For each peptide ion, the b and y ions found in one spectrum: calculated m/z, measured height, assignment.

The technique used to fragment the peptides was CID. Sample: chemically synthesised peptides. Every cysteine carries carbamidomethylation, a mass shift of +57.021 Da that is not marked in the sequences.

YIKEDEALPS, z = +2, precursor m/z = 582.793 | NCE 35
```
203.103,399 y2
277.155,20 b2
316.187,29 y3
325.163,1 b5²⁺
387.224,4 y4
389.685,1 b6²⁺
405.250,4 b3
425.203,1 b7²⁺
481.745,17 b8²⁺
501.261,1 y9²⁺
516.266,20 y5
530.271,67 b9²⁺
534.292,4 b4
631.293,2 y6
649.319,9 b5
760.336,5 y7
778.362,17 b6
849.399,54 b7
888.431,70 y8
962.483,999 b8
1001.515,1 y9
```

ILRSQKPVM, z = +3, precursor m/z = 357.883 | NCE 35
```
150.058,199 y1
192.142,48 b3²⁺
227.175,67 b2
235.658,3 b4²⁺
249.127,8 y2
299.687,27 b5²⁺
301.670,48 y5²⁺
346.180,97 y3
363.735,3 b6²⁺
383.277,16 b3
412.261,12 b7²⁺
423.237,507 y7²⁺
461.795,592 b8²⁺
470.309,51 b4
474.274,88 y4
479.779,999 y8²⁺
598.367,23 b5
602.333,52 y5
689.365,3 y6
726.462,7 b6
```

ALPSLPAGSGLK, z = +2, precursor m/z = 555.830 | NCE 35
```
185.128,9 b2
260.197,1 y2
282.181,1 b3
317.218,1 y3
369.213,3 b4
371.727,1 y8²⁺
404.250,1 y4
461.272,1 y5
463.769,999 y10²⁺
482.297,29 b5
520.311,2 y11²⁺
532.309,1 y6
579.350,1 b6
629.362,58 y7
650.387,1 b7
707.409,1 b8
742.446,5 y8
794.441,1 b9
829.478,5 y9
851.462,1 b10
926.531,46 y10
964.546,1 b11
```

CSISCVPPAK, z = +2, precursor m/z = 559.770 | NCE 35
```
218.150,9 y2
248.070,97 b2
256.166,10 y5²⁺
315.203,107 y3
336.181,12 y6²⁺
361.154,137 b3
379.697,3 y7²⁺
412.255,999 y4
436.239,52 y8²⁺
448.186,58 b4
511.324,106 y5
608.217,47 b5
671.354,161 y6
707.285,249 b6
758.387,556 y7
804.338,86 b7
871.471,297 y8
901.391,19 b8
958.503,20 y9
972.428,179 b9
```

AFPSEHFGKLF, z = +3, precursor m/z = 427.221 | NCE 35
```
166.086,48 y1
204.136,1 y3²⁺
219.113,158 b2
279.170,4 y2
316.166,13 b3
335.153,3 b6²⁺
374.711,5 y6²⁺
403.198,4 b4
407.265,39 y3
437.198,1 b8²⁺
439.232,3 y7²⁺
464.287,3 y4
501.246,4 b9²⁺
531.274,999 y9²⁺
532.240,615 b5
557.788,80 b10²⁺
604.809,6 y10²⁺
611.355,7 y5
669.299,10 b6
748.414,1 y6
877.457,1 y7
```

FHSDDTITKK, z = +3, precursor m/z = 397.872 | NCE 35
```
138.108,5 y2²⁺
143.071,2 b2²⁺
147.113,38 y1
244.100,60 b4²⁺
245.173,39 y4²⁺
275.208,35 y2
285.135,184 b2
295.697,380 y5²⁺
352.138,116 b6²⁺
353.211,129 y6²⁺
376.255,797 y3
408.680,999 b7²⁺
410.724,45 y7²⁺
454.240,447 y8²⁺
459.204,272 b8²⁺
487.194,60 b4
489.340,169 y4
522.770,188 y9²⁺
523.251,188 b9²⁺
590.387,13 y5
602.221,199 b5
703.268,166 b6
705.414,13 y6
816.352,9 b7
820.441,3 y7
917.400,10 b8
```

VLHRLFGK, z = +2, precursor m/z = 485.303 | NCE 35
```
147.113,18 y1
204.134,90 y2
213.160,64 b2
310.206,6 b5²⁺
310.698,6 y5²⁺
350.219,94 b3
351.203,137 y3
379.227,999 y6²⁺
383.740,50 b6²⁺
412.250,52 b7²⁺
435.769,458 y7²⁺
464.287,87 y4
506.320,78 b4
619.404,117 b5
620.388,217 y5
757.447,479 y6
766.472,267 b6
823.494,137 b7
870.531,18 y7
```

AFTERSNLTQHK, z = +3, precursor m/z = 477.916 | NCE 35
```
147.113,3 y1
219.113,66 b2
257.143,4 y4²⁺
284.172,3 y2
303.156,1 b5²⁺
313.685,8 y5²⁺
320.160,12 b3
346.672,1 b6²⁺
370.706,2 y6²⁺
403.693,4 b7²⁺
412.230,8 y3
414.222,4 y7²⁺
460.235,40 b8²⁺
492.273,23 y8²⁺
510.759,4 b9²⁺
513.278,48 y4
556.794,46 y9²⁺
605.304,3 b5
607.318,999 y10²⁺
626.362,14 y5
643.318,33 b11²⁺
680.852,49 y11²⁺
692.336,2 b6
740.405,1 y6
806.379,7 b7
827.437,2 y7
919.463,2 b8
983.538,1 y8
1020.511,1 b9
1148.569,1 b10
```

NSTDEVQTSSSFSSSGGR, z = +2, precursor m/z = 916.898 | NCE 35
```
289.162,34 y3
303.130,11 b3
376.194,92 y4
418.157,57 b4
436.199,3 y9²⁺
463.226,152 y5
530.239,58 y11²⁺
547.199,93 b5
550.258,366 y6
594.268,21 y12²⁺
643.802,15 y13²⁺
646.268,206 b6
697.326,275 y7
708.323,4 y14²⁺
765.837,21 y15²⁺
774.326,136 b7
784.358,389 y8
816.361,149 y16²⁺
859.877,45 y17²⁺
871.390,503 y9
875.374,174 b8
958.422,708 y10
962.406,103 b9
1049.438,57 b10
1059.470,901 y11
1136.470,43 b11
1187.529,999 y12
1283.539,104 b12
1286.597,298 y13
1370.571,76 b13
1415.640,128 y14
1457.603,29 b14
1530.667,97 y15
1544.635,30 b15
1601.656,14 b16
1631.714,18 y16
1658.678,11 b17
1718.746,1 y17
```

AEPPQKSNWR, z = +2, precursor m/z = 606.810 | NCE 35
```
175.119,1 y1
201.087,3 b2
298.140,1 b3
361.198,2 y2
369.693,1 b7²⁺
395.193,1 b4
409.717,2 y6²⁺
458.243,17 y7²⁺
475.241,12 y3
506.770,999 y8²⁺
519.754,2 b9²⁺
523.251,2 b5
562.273,20 y4
571.291,5 y9²⁺
651.346,1 b6
690.368,7 y5
738.378,2 b7
818.427,3 y6
852.421,1 b8
915.480,16 y7
1012.532,20 y8
1038.500,4 b9
```